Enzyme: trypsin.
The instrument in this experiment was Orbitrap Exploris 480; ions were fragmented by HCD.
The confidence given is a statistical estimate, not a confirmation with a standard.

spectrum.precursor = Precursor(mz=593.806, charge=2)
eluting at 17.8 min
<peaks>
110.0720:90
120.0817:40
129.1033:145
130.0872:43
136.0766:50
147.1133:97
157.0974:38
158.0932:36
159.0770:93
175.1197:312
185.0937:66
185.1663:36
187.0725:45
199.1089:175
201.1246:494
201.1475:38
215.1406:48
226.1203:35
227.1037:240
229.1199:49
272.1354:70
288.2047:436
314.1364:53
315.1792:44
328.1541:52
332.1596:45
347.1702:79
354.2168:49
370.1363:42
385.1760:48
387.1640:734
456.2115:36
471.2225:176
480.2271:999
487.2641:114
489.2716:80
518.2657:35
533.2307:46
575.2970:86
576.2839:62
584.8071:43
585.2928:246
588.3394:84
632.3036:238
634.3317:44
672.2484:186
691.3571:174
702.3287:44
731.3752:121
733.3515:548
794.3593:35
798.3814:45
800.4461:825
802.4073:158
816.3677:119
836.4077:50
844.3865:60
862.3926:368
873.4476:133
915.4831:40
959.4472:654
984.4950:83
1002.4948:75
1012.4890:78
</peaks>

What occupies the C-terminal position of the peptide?
Arginine (R).

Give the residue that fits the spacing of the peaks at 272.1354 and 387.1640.
A difference of 115.0286 is observed; it matches aspartate (D), residue mass 115.0269.

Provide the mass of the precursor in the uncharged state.
1185.597 Da, obtained as 2 × (m/z − 1.00728).

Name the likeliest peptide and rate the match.
RDDPFANPVR, probability 99%

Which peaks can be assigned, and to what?
y7 800.4461
b3 387.1640
y1 175.1197
precursor-NH3++ 585.2928
b7 816.3677
a9 984.4950
b9 1012.4890
b2 272.1354
y3-NH3 354.2168
b6 702.3287
b3-NH3 370.1363
imm(F) 120.0817
y1-NH3 158.0932
Likely also present: DIPETNDDIR [z=2] - b2 229.1199, y2 288.2047, y5 632.3036, y6 733.3515, y7 862.3926, y8 959.4472